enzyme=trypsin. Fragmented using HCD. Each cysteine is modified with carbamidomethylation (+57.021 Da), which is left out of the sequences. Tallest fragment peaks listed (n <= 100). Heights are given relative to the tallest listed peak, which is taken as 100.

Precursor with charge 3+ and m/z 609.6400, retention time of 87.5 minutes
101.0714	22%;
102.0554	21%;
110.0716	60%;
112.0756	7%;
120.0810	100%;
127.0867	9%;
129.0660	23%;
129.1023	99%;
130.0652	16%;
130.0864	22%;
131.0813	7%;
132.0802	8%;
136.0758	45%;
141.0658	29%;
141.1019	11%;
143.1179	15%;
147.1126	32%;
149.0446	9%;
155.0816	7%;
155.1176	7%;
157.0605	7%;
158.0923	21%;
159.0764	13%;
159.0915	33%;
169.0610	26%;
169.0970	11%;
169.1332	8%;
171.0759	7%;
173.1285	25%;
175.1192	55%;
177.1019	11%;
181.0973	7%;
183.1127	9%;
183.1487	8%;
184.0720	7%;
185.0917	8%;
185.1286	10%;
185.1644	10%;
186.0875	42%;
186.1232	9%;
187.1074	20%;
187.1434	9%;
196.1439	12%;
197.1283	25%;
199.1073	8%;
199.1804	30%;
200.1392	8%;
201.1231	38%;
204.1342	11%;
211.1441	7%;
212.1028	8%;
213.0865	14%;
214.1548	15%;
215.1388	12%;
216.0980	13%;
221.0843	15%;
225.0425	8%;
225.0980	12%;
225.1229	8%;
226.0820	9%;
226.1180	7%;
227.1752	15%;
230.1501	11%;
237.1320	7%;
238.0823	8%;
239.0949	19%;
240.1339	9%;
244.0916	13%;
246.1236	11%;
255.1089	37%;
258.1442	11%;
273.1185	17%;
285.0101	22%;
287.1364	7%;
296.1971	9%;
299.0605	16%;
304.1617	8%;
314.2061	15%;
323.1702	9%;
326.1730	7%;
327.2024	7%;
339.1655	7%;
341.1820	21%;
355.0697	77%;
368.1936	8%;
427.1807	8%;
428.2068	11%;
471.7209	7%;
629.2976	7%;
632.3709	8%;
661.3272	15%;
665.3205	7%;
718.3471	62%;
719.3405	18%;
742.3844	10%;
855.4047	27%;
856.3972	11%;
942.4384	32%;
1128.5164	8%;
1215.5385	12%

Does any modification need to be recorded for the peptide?
No reportable modification.

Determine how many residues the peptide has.
17 residues.

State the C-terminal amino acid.
Arginine, i.e. R.

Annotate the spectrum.
E immonium (102.0554) | H immonium (110.0716) | a(2) (158.0923) | W immonium (159.0915) | b(2)-NH3 (169.0610) | y(1) (175.1192) | b(2) (186.0875) | b(3)-H2O (255.1089) | b(3) (273.1185) | y(2)-NH3 (287.1364) | int(SLL-H2O) (296.1971) | y(2) (304.1617) | int(SLL) (314.2061) | b(4)-H2O (368.1936) | y(8)^2+ (428.2068) | y(9)^2+ (471.7209) | y(6) (661.3272) | y(7) (718.3471) | y(8) (855.4047) | y(9) (942.4384) | y(10) (1128.5164) | y(11) (1215.5385)

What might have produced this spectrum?
ANSLLISWSHGSGNVER - very likely, 90%

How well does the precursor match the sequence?
The m/z should be 609.6430 in theory, so the error is -4.9 ppm.

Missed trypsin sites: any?
Count: 0.

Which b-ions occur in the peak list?
b2 and b3.

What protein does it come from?
Receptor-type tyrosine-protein phosphatase beta (PTPRB, P23467), residues 215 to 231.